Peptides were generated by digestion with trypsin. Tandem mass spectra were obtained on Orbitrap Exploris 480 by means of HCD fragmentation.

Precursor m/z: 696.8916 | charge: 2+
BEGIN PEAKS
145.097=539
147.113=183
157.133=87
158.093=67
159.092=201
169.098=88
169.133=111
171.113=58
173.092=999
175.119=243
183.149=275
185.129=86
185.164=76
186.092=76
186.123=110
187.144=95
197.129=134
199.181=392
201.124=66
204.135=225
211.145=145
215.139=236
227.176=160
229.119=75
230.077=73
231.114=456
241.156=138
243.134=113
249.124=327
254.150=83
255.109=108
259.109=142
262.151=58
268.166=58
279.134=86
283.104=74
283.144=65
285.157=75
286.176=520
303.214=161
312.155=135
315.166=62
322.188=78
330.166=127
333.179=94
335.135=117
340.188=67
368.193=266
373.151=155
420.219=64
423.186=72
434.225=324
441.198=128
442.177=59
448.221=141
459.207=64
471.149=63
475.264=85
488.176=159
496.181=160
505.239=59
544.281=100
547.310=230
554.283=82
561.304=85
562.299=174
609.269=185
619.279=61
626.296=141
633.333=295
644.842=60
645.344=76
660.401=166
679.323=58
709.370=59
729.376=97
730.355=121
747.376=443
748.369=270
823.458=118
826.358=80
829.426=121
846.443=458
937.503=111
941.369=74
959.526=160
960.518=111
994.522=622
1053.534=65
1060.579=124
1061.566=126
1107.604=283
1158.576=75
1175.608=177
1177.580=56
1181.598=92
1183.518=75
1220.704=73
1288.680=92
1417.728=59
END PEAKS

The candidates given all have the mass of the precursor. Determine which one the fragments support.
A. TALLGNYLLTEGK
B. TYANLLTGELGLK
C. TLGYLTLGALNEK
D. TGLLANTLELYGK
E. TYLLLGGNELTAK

Answer: A (TALLGNYLLTEGK). Matched b and y ions per candidate: 11 for A, 1 for B, 3 for C, 5 for D and 2 for E.

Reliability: almost certain
Ions assigned: 145.10 a2 | 147.11 y1 | 173.09 b2 | 186.12 y2-H2O | 204.14 y2 | 268.17 b3-H2O | 285.16 LGN internal | 286.18 b3 | 315.17 y3-H2O | 322.19 y6-NH3 2+ | 333.18 y3 | 335.14 GNY internal | 434.23 y4 | 448.22 LGNY internal | 547.31 y5 | 823.46 y7 | 937.50 y8 | 994.52 y9 | 1107.60 y10